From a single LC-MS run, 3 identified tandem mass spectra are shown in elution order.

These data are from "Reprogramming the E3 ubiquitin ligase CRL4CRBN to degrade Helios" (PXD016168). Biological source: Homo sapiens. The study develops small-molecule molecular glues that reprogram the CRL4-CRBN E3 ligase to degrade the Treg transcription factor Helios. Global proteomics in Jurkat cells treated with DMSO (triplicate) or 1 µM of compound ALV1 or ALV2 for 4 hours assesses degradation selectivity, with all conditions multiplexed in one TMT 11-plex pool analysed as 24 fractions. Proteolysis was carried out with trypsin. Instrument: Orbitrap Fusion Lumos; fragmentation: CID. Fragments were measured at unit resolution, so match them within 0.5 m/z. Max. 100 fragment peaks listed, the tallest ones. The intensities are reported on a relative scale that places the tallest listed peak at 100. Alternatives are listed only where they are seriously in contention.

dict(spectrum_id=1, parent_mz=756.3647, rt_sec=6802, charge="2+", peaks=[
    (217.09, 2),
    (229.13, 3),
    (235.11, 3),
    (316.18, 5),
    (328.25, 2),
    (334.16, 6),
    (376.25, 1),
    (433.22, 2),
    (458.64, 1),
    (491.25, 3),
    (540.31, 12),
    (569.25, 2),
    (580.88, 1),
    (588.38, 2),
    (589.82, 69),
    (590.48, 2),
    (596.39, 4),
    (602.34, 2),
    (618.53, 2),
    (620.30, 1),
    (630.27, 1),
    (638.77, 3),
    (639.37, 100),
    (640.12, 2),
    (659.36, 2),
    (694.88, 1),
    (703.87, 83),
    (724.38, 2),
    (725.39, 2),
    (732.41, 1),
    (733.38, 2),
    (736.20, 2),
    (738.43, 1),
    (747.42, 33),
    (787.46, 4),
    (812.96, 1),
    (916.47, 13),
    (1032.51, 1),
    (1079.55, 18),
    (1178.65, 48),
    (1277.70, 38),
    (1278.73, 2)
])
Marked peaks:
ion	m/z
y2+	235.11
y3-H2O+	316.18
y3+	334.16
y4+	433.22
b3+	588.38
y5+	596.39
b4+	659.36
prec-H2O++	747.42
b6+	787.46
b7+	916.47
b8+	1079.55
b9+	1178.65
b10+	1277.70
b10+ 13C	1278.73
Likeliest peptide: (+229.16)-WGDAGAEYVVES
Est. probability: 99%
Error: +0.4 ppm | Bond coverage: 7 of 11

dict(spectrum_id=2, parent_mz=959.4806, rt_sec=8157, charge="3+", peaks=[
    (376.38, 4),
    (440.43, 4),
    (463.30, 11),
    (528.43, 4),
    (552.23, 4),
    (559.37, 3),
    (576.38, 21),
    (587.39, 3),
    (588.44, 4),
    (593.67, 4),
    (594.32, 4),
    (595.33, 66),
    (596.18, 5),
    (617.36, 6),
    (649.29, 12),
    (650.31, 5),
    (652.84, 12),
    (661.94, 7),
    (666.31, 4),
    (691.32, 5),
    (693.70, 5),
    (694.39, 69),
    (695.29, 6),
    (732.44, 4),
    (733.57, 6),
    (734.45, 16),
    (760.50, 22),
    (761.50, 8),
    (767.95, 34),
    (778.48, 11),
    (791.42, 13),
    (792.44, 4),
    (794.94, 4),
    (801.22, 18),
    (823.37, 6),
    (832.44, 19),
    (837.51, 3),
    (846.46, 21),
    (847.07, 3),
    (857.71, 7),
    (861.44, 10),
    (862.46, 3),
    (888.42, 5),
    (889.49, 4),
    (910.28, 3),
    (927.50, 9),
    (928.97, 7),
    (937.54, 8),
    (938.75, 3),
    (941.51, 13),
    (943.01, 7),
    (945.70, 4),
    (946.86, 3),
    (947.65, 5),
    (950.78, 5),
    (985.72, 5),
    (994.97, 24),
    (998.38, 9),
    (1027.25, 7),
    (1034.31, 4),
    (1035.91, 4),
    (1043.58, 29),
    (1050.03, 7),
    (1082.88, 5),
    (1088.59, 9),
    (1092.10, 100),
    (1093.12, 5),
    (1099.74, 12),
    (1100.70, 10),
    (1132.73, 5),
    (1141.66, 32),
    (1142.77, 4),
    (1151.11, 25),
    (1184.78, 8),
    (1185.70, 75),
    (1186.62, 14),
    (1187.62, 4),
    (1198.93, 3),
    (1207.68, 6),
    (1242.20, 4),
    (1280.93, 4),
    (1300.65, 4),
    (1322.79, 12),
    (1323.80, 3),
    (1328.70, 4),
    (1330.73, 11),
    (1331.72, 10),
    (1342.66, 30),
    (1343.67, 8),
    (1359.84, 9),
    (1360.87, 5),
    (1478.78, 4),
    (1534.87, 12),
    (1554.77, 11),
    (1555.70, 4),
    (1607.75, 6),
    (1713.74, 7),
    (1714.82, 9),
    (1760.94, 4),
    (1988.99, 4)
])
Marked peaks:
ion	m/z
y1+	376.38
y2+	463.30
y3-NH3+	559.37
y3+	576.38
b3+	595.33
b3+ 13C	596.18
y9++	661.94
y4+	691.32
b4+	694.39
b4+ 13C	695.29
y5-H2O+	760.50
y5-H2O+ 13C	761.50
y11++	767.95
y5+	778.48
b5+	791.42
b5+ 13C	792.44
y12++	832.44
b13-H2O++	837.51
b13++	846.46
b6+	888.42
y6+	941.51
y15++	994.97
y16++	1043.58
b16++	1050.03
y7+	1088.59
y17++	1092.10
y18++	1141.66
b18++	1151.11
y8+	1185.70
y8+ 13C	1186.62
b19++	1207.68
y9+	1322.79
y9+ 13C	1323.80
b10+	1342.66
b10+ 13C	1343.67
y11+	1534.87
b12+	1554.77
b12+ 13C	1555.70
y15+	1988.99
Likeliest peptide: (+229.16)-SYDVPPPPMEPDHPFYSN(+0.98)ISK(+229.16)
Est. probability: 99%
Error: +1.9 ppm | Bond coverage: 15 of 20

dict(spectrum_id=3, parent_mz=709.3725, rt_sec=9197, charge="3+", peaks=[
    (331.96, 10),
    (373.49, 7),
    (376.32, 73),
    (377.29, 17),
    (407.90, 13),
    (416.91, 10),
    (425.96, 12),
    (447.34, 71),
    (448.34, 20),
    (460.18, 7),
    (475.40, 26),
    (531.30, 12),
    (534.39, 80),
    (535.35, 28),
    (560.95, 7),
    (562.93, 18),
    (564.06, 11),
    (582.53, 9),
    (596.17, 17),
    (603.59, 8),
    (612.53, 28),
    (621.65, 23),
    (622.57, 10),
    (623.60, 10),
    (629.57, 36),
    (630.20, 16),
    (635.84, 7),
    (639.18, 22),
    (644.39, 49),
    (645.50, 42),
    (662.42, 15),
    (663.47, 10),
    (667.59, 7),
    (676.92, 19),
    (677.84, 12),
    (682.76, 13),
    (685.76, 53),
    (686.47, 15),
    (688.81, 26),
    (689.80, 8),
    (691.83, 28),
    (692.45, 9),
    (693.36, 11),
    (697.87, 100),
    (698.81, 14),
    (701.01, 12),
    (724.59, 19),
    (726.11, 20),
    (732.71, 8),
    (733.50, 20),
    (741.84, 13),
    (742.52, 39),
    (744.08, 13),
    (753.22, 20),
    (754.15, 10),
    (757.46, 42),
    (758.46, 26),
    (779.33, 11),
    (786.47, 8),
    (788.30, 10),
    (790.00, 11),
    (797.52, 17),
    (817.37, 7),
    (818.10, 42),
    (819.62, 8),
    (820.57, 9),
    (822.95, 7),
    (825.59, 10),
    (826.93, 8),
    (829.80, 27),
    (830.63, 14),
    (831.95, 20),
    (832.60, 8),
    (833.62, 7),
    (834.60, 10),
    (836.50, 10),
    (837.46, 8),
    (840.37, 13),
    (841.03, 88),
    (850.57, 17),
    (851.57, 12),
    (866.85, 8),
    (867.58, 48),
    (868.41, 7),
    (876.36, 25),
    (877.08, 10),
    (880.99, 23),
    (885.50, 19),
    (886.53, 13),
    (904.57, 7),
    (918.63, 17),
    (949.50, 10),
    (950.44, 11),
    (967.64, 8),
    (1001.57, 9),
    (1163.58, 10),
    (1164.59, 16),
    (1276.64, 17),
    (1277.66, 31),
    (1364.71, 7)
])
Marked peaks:
ion	m/z
y1+	376.32
y1+ 13C	377.29
y6++	425.96
y2+	447.34
y2+ 13C	448.34
b4+	460.18
b5+	531.30
y3+	534.39
y3+ 13C	535.35
b10++	582.53
y9++	621.65
b6+	644.39
y4+	662.42
y10++	685.76
b7+	757.46
b7+ 13C	758.46
y6-H2O+	832.60
b15++	840.37
y6+	850.57
b8+	885.50
b8+ 13C	886.53
b10+	1163.58
b11+	1276.64
Likeliest peptide: MEAQALLQDYISTQSAK(+229.16)
Est. probability: 99%
Error: +1.3 ppm | Bond coverage: 11 of 16